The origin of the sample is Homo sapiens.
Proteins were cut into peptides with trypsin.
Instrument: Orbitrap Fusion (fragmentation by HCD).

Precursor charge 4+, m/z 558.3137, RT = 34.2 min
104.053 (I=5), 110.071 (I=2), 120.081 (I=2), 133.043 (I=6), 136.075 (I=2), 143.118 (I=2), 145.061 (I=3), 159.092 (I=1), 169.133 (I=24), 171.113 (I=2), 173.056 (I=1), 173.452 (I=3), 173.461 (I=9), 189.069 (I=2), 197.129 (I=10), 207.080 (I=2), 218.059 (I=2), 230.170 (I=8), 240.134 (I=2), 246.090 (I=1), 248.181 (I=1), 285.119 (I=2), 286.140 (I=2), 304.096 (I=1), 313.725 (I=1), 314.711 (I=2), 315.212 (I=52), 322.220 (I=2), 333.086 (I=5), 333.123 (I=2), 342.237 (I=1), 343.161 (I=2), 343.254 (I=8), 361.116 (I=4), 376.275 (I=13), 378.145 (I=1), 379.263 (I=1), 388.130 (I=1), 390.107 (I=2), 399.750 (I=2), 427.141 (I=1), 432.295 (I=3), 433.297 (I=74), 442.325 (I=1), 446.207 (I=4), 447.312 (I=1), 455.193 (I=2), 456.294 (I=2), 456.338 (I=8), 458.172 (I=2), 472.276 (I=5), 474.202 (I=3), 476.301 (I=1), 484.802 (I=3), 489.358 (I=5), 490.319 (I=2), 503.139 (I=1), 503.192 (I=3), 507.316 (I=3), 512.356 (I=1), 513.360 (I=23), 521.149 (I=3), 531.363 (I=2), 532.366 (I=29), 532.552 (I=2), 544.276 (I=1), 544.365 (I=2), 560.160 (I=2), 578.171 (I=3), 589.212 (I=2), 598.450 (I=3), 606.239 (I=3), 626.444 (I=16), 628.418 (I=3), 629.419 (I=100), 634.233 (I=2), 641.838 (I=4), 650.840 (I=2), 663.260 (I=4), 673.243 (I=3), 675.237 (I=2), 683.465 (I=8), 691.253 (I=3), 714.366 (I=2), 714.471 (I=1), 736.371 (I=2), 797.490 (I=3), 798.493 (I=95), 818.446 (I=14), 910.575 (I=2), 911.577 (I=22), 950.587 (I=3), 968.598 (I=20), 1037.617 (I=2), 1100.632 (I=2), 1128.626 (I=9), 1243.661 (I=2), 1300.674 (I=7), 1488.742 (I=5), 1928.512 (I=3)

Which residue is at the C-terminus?
It is lysine (K).

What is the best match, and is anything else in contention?
[+229.1629]-ILGLGDLGC[+57.0215]N[+0.9840]GMGIPVGK[+229.1629] (near certain)

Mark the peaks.
imm(M) 104.053 | imm(C(cam)) 133.043 | int. LG-CO 143.118 | int. GD-CO 145.061 | int. PV-CO 169.133 | int. LG 171.113 | int. GD 173.056 | int. GM 189.069 | int. PV 197.129 | int. GC[+57.0215] 218.059 | whole tag 230.170 | int. GMG 246.090 | int. LGD 286.140 | int. N[+0.9840]GM 304.096 | y4^2 315.212 | int. GC[+57.0215]N[+0.9840] 333.086 | int. GLGD 343.161 | b1 343.254 | int. N[+0.9840]GMG 361.116 | y1 376.275 | int. GC[+57.0215]N[+0.9840]G 390.107 | y2 433.297 | b2 456.338 | b3 513.360 | y3 532.366 | a4 598.450 | b4 626.444 | y4 629.419 | b5 683.465 | b6 798.493 | b7 911.577 | b8-H2O 950.587 | b8 968.598 | a9 1100.632 | b9 1128.626 | b10 1243.661 | b11 1300.674 | b13 1488.742